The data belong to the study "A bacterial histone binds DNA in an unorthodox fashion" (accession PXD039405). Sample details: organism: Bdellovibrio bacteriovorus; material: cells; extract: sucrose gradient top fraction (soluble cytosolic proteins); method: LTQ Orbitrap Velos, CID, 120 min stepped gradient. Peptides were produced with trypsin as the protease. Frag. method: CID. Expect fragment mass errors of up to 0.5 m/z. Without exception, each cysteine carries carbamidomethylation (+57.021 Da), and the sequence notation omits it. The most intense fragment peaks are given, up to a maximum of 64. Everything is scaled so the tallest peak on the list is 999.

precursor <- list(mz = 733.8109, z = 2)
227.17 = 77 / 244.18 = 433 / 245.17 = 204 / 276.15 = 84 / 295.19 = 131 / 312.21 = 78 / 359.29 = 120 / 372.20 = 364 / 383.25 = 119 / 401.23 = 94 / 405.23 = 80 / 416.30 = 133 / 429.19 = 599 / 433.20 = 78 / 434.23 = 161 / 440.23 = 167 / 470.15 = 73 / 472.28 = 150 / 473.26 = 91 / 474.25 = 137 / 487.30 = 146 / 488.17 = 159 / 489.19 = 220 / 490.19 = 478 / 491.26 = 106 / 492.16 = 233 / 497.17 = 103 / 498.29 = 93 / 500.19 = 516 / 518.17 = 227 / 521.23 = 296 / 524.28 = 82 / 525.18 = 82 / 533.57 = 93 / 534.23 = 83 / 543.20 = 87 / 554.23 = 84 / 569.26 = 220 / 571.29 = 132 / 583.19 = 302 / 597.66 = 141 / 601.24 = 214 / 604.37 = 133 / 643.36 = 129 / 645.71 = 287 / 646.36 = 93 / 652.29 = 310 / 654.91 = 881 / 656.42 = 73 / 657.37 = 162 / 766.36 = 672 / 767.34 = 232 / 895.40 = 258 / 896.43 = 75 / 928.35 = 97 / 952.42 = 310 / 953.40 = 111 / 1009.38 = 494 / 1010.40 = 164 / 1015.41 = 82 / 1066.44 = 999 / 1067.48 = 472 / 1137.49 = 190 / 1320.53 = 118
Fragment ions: y2 +EK 276.15, y4 +SA 434.23, y5 +S 521.23, y6 +M 652.29, y8 +GG 766.36, y9 +E 895.40, y10 +G 952.42, y11 +G 1009.38, y12 +G 1066.44, y13 +A 1137.49, y13 2+ 569.26, y14 2+ +G 597.66, y16 2+ +GG 654.91, b6 401.23, b17 1320.53, y4-H2O 416.30, b5-H2O 312.21, b6-H2O 383.25, b7-H2O 440.23, b8-H2O 497.17, b9-H2O 554.23, b13-H2O 928.35, b14-H2O 1015.41, a8 487.30, y8 iso1 767.34, y9 iso1 896.43, y10 iso1 953.40, y11 iso1 1010.40, y12 iso1 1067.48
Best hit: SAGGGAGGGEGGMSSAEK
Estimated confidence: very strong
Other contenders: n/a
Modified residues: none; Chemical formula: C55H91N19O26S; Error: -2.1 ppm; Cleavages seen: 13 of 17; Species: Bdellovibrio bacteriovorus; Observed mass: 1465.607 Da; Peptide ends: one end was not made by the enzyme; Residues the ladder does not order: S1-A2, S15-A16